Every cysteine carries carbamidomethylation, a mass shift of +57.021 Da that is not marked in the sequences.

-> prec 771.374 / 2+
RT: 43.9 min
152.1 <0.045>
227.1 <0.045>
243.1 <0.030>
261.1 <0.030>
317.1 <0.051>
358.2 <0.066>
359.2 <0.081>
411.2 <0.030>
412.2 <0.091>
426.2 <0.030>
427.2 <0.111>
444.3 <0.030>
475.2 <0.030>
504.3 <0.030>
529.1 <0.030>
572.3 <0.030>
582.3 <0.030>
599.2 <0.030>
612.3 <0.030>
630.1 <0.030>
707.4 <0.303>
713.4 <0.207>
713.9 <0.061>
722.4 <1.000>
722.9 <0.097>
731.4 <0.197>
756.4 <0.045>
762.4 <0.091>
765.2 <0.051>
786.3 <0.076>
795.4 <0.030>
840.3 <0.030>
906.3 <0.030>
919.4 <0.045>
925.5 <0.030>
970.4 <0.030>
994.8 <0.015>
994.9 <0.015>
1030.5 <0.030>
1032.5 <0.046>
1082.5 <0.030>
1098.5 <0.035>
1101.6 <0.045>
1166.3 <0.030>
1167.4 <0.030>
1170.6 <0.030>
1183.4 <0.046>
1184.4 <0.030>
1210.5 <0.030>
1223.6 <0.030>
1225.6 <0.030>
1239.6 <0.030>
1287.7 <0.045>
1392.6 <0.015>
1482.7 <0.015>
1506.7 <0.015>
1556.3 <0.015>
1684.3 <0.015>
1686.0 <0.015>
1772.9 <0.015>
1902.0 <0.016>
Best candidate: EY[Phospho]AQITALPRGSR, 0.65; alternatively RVS[Phospho]SFEALQPATR, 0.15
The fragments do not clearly separate these candidates.
Observed mass: 1540.733 Da
Annotation for the leading candidate:
427.2	b3-NH3
762.4	p-H2O++
786.3	b6
756.4	y7
1098.5	y10
426.2	b3-H2O
444.3	b3
475.2	y4
572.3	y5
1223.6	b10

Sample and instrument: Organism(s): Arabidopsis thaliana. The study examines how the Raf-like kinases Raf36 and Raf22, which act downstream of SnRK2 kinases, shape abscisic acid (ABA) signalling in Arabidopsis. Phosphoproteomes of wild-type and raf22raf36-1 double mutant plants were compared to find proteins phosphorylated downstream of these kinases. Proteins were cut into peptides with trypsin. Analysis was carried out on TripleTOF 5600. MS2 resolution: low (0.5 m/z tolerance).